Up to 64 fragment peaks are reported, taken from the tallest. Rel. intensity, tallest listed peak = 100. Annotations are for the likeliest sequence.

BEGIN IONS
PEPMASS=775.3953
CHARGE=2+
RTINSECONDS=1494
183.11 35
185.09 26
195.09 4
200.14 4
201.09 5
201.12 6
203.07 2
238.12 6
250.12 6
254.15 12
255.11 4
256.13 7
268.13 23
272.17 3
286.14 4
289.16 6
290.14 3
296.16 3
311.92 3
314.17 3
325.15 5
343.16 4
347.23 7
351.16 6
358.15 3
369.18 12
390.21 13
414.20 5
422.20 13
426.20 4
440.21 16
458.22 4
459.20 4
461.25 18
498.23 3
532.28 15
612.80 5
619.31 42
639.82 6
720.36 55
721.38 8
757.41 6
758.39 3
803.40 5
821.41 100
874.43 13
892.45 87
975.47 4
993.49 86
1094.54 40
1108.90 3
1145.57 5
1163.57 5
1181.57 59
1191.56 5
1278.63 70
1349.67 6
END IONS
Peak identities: y3 +GGR = 289.16, y4 +T = 390.21, y5 +A = 461.25, y6 +A = 532.28, y7 +S = 619.31, y8 +T = 720.36, y9 +T = 821.41, y10 +A = 892.45, y11 +T = 993.49, y12 +T = 1094.54, y13 +S = 1181.57, y14 +P = 1278.63, y14²⁺ = 639.82, y15 +A = 1349.67, b2 +LS = 201.12, y9-H2O = 803.40, y10-H2O = 874.43, y13-H2O = 1163.57, b2-H2O = 183.11, b3-H2O = 254.15, int(PS) = 185.09, int(SAP-H2O) = 238.12, int(SAP) = 256.13, int(PST-H2O) = 268.13, int(PST) = 286.14, int(SAPS) = 343.16, int(PSTTA) = 458.22
Peptide: LSAPSTTATTSAATGGR
Confidence: 99%
Lower-ranked matches: none found
Formula: C62H108N20O26
Precursor error: +1.1 ppm
Backbone bonds with an ion: 13 of 16
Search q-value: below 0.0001
Protein match: Intraflagellar transport protein 140 (LMXM_31_0310, E9B2F2)
Residues: 294-310
Measured neutral mass: 1548.776 Da
Order not fixed by the main ion series: L1-S2, G15-R17

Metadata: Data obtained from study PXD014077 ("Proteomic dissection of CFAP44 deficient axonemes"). The sample comes from Leishmania mexicana MHOM/GT/2001/U1103. Recorded for this sample: strain: MHOM/GT/2001/U1103 Cas9 T7; material: flagellar skeletons (axonemes) of promastigotes; genotype: parental (Cas9 T7); extract: detergent- and salt-insoluble flagellar skeleton fraction. Protease: trypsin. The fragmentation method was HCD, and the measurements were made on Q Exactive.